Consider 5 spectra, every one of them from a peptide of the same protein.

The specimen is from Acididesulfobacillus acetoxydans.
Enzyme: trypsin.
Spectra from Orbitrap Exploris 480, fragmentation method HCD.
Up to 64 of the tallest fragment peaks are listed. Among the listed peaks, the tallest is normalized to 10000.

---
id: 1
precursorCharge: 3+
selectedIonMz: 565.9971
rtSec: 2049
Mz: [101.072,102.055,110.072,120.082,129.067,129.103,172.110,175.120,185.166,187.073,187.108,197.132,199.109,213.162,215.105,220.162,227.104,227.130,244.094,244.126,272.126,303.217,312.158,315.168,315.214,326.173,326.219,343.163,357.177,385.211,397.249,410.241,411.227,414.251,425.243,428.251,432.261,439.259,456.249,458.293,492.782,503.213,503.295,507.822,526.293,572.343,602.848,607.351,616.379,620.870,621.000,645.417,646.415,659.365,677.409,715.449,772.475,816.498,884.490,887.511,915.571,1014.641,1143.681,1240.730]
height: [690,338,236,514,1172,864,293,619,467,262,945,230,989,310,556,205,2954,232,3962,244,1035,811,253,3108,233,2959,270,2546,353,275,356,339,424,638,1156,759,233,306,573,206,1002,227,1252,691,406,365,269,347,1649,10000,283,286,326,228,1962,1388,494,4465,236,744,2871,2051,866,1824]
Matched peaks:
m/z 175.120: y1
m/z 303.217: y2
m/z 432.261: y3
m/z 503.295: y4
m/z 616.379: y5
m/z 715.449: y6
m/z 816.498: y7
m/z 915.571: y8
m/z 458.293: y8^2
m/z 1014.641: y9
m/z 507.822: y9^2
m/z 1143.681: y10
m/z 572.343: y10^2
m/z 1240.730: y11
m/z 620.870: y11^2
m/z 677.409: y12^2
m/z 129.067: b2
m/z 244.094: b3
m/z 343.163: b4
m/z 456.249: b5
m/z 414.251: y3-H2O
m/z 101.072: a2
m/z 315.168: a4
m/z 428.251: a5
m/z 185.166: internal VI-CO
m/z 187.108: internal DV-CO
m/z 199.109: internal PE-CO
m/z 213.162: internal VI
m/z 215.105: internal DV
m/z 227.104: internal PE
m/z 272.126: internal GDV
m/z 326.173: internal PEV
m/z 385.211: internal GDVI
m/z 425.243: internal DVIP
m/z 439.259: internal VIPE
m/z 526.293: internal PEVVT
m/z 102.055: immonium E
Best candidate: AGDVIPEVVTVLAEKR 99%

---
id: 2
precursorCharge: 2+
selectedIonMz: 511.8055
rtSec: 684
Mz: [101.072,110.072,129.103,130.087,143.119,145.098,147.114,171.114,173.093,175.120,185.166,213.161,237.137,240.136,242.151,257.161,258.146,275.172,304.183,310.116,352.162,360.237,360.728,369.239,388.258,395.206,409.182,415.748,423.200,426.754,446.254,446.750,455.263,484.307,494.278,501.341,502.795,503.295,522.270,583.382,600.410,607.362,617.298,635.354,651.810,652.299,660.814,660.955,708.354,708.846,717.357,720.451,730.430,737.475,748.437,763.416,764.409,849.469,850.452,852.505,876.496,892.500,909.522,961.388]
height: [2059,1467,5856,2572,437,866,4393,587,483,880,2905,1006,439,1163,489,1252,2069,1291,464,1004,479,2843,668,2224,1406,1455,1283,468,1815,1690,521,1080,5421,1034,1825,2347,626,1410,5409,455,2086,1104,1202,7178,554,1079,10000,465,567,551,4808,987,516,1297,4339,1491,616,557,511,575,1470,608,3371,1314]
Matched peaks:
m/z 147.114: y1
m/z 275.172: y2
m/z 388.258: y3
m/z 501.341: y4
m/z 600.410: y5
m/z 737.475: y6
m/z 369.239: y6^2
m/z 852.505: y7
m/z 426.754: y7^2
m/z 909.522: y8
m/z 455.263: y8^2
m/z 171.114: b2
m/z 423.200: b4
m/z 522.270: b5
m/z 635.354: b6
m/z 748.437: b7
m/z 876.496: b8
m/z 129.103: y1-H2O
m/z 130.087: y1-NH3
m/z 257.161: y2-H2O
m/z 583.382: y5-NH3
m/z 720.451: y6-NH3
m/z 360.728: y6-NH3^2
m/z 892.500: y8-NH3
m/z 446.254: y8-H2O^2
m/z 446.750: y8-NH3^2
m/z 730.430: b7-H2O
m/z 143.119: a2
m/z 258.146: a3
m/z 395.206: a4
m/z 494.278: a5
m/z 607.362: a6
m/z 502.795: p-H2O^2
m/z 503.295: p-NH3^2
m/z 185.166: internal VL-CO
m/z 213.161: internal VL
m/z 237.137: internal HV
m/z 242.151: internal LQ
m/z 310.116: internal GDH
m/z 352.162: internal DHV
m/z 409.182: internal GDHV
m/z 101.072: immonium Q
m/z 110.072: immonium H
Best candidate: IGDHVLLQK 99%

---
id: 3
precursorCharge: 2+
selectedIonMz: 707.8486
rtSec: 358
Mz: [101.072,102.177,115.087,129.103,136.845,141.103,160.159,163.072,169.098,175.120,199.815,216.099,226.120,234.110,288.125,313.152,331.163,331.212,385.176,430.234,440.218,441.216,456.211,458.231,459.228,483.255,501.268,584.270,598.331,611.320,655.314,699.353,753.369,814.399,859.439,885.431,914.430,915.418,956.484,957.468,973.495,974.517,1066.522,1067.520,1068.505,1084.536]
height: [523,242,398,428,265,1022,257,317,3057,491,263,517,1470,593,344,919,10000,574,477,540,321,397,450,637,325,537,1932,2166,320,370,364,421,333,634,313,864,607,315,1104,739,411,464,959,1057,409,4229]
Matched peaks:
m/z 163.072: y2
m/z 234.110: y3
m/z 331.163: y4
m/z 459.228: y5
m/z 914.430: y10
m/z 430.234: b4
m/z 501.268: b5
m/z 598.331: b6
m/z 814.399: b8
m/z 885.431: b9
m/z 956.484: b10
m/z 1084.536: b11
m/z 216.099: y3-H2O
m/z 313.152: y4-H2O
m/z 441.216: y5-H2O
m/z 584.270: y7-NH3
m/z 1068.505: y12-H2O
m/z 483.255: b5-H2O
m/z 1066.522: b11-H2O
m/z 1067.520: b11-NH3
m/z 141.103: internal AP-CO
m/z 169.098: internal AP
m/z 226.120: internal QP
m/z 385.176: internal APSE
m/z 456.211: internal PSEAA
m/z 101.072: immonium Q
Best candidate: AKETAPSEAAQPAGS 99%

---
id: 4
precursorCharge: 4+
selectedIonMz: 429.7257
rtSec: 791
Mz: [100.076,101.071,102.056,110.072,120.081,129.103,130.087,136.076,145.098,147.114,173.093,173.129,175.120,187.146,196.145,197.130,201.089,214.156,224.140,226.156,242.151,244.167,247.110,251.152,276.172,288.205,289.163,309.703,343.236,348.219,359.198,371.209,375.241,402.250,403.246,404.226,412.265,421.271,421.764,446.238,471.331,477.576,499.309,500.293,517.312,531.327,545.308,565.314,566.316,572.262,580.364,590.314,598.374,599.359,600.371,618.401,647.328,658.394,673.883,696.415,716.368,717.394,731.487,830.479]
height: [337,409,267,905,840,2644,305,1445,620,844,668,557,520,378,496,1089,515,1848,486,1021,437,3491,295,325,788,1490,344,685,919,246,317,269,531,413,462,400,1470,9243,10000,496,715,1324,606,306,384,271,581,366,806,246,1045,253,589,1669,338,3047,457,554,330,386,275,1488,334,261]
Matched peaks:
m/z 175.120: y1
m/z 288.205: y2
m/z 531.327: y4
m/z 717.394: y6
m/z 359.198: y6^2
m/z 830.479: y7
m/z 590.314: y10^2
m/z 647.328: y11^2
m/z 477.576: y12^3
m/z 173.093: b2
m/z 145.098: a2
m/z 102.056: immonium E
m/z 110.072: immonium H
m/z 136.076: immonium Y
Best candidate: ATLHNADYIGEKDIR 99%
Further peaks fit a co-eluting peptide: QIFKVPK [z=2] - y1 147.114, b2 242.151, y2 244.167, y3 343.236, y4 471.331, b4 517.312, y5 618.401, y6 731.487

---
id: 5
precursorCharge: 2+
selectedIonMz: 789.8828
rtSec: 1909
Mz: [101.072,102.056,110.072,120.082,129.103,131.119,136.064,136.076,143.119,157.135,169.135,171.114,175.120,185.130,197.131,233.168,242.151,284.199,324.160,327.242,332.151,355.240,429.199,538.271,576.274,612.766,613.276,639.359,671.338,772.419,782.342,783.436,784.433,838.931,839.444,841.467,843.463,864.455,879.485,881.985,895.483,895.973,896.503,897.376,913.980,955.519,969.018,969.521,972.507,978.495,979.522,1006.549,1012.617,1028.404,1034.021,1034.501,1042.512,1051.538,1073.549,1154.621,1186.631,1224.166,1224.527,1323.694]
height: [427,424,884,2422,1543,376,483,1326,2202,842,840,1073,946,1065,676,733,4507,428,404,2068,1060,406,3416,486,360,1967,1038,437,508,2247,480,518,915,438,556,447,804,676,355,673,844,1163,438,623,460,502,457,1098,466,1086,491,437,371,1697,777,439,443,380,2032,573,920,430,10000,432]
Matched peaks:
m/z 175.120: y1
m/z 538.271: y4
m/z 782.342: y6
m/z 897.376: y7
m/z 1028.404: y8
m/z 1224.527: y10
m/z 612.766: y10^2
m/z 185.130: b2
m/z 242.151: b3
m/z 355.240: b4
m/z 157.135: a2
m/z 327.242: a4
m/z 284.199: internal LGI
m/z 102.056: immonium E
m/z 120.082: immonium F
Best candidate: ALGIPVMDEDEFSR 99%

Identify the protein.
DNA ligase (ligA, A0A8S0XZ62).

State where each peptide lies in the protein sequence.
ATLHNADYIGEKDIR (387-401), IGDHVLLQK (402-410), AGDVIPEVVTVLAEKR (411-426), ALGIPVMDEDEFSR (680-693), AKETAPSEAAQPAGS (699-713).

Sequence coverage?
Sequence coverage is 10% (69 of 713 residues).